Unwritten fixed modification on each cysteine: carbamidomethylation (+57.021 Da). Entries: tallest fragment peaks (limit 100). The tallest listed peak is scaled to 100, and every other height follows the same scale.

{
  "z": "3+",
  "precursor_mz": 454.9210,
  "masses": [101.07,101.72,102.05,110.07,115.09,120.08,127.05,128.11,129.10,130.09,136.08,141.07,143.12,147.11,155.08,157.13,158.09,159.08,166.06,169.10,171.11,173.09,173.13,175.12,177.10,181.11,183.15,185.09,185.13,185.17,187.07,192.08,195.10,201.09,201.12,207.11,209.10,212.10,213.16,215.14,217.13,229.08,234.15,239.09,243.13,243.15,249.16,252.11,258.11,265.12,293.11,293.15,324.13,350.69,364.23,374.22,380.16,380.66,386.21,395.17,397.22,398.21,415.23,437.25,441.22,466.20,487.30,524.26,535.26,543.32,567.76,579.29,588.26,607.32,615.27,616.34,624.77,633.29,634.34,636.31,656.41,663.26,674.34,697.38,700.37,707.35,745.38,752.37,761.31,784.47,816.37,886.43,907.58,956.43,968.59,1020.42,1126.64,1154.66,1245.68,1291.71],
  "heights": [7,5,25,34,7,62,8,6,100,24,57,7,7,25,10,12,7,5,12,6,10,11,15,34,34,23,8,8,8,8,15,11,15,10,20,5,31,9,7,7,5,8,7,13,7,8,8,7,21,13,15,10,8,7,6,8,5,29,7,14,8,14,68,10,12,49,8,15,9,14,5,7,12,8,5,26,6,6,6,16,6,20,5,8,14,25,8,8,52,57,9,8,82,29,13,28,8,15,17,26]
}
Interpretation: AHDAAIGALKPGNK
Estimated confidence: almost certain
Close rivals: n/a
Formula: C59H99N19O18
Mass error: -0.3 ppm
Share of listed intensity explained: 36%
Cleavages seen: 11 of 13
Measured neutral mass: 1361.741 Da
Assignments: 110.07 is immonium H | 129.10 is y1-H2O | 130.09 is y1-NH3 | 147.11 is y1 | 181.11 is a2 | 209.10 is b2 | 258.11 is int(DAA) | 324.13 is b3 | 364.23 is y7^2 | 395.17 is b4 | 397.22 is y4-H2O | 398.21 is y4-NH3 | 415.23 is y4 | 466.20 is b5 | 543.32 is y5 | 579.29 is b6 | 636.31 is b7 | 656.41 is y6 | 707.35 is b8 | 784.47 is y8 | 968.59 is y10 | 1154.66 is y12 | 1291.71 is y13

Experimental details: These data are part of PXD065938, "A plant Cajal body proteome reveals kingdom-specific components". Source organism: Nicotiana benthamiana. Experimental condition: material: leaf nuclear fractions and isolated Cajal bodies; extract: fluorescence-activated sorted nuclei and particles, crosslink reversed; method: label-free, Orbitrap Exploris 480, top20 HCD; pooled peak list. Digest: trypsin. Where isotope peaks gave a fragment's charge, it was converted to its singly charged m/z.